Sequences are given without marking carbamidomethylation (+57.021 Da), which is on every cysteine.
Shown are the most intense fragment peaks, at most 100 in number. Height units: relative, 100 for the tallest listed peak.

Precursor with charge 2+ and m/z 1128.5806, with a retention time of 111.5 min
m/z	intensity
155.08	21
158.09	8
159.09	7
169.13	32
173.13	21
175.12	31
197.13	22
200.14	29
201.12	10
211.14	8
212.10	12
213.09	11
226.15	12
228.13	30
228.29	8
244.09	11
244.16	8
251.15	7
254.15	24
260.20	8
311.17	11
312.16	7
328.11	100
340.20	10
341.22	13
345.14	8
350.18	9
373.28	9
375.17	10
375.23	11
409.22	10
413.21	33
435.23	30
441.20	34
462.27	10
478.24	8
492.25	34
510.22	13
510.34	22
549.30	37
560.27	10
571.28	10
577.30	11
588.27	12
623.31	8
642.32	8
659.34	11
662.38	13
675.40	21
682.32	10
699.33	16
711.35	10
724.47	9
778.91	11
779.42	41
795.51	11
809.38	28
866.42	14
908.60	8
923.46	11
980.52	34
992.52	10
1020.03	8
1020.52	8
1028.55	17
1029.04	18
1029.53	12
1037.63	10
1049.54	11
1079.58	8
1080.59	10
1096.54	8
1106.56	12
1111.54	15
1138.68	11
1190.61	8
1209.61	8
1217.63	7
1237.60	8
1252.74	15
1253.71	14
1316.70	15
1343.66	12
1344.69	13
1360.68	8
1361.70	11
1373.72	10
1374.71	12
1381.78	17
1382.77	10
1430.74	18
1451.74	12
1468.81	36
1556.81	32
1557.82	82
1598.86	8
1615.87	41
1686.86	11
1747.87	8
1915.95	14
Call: SLPDDIFSENTELATLHLLK (90%)
Modified residues: none; Formula: C101H162N24O34; Precursor mass error: -9.7 ppm; Explained intensity: 19%; Source protein: Uncharacterized protein (A0A8R2LV52); Location: 254-273; Measured neutral mass: 2255.147 Da; Residues whose order the peaks leave open: S1-L2, P3-D4, D5-I6, T15-L16, L19-K20
Peak identities: 173.13 is a2+ | 201.12 is b2+ | 260.20 is y2+ | 373.28 is y3+ | 413.21 is b4+ | 510.22 is b5-H2O+ | 510.34 is y4+ | 623.31 is b6-H2O+ | 724.47 is y6+ | 795.51 is y7+ | 908.60 is y8+ | 1020.03 is y18-NH3++ | 1028.55 is y18++ | 1037.63 is y9+ | 1138.68 is y10+ | 1252.74 is y11+ | 1381.78 is y12+ | 1468.81 is y13+ | 1598.86 is y14-NH3+ | 1615.87 is y14+

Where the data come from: Origin (species): Bombyx mori. The sample: material: whole animal; time: egg, freshly laid (white); stage: egg. The digestion used trypsin. Instrument and fragmentation method: Orbitrap Exploris 480, HCD.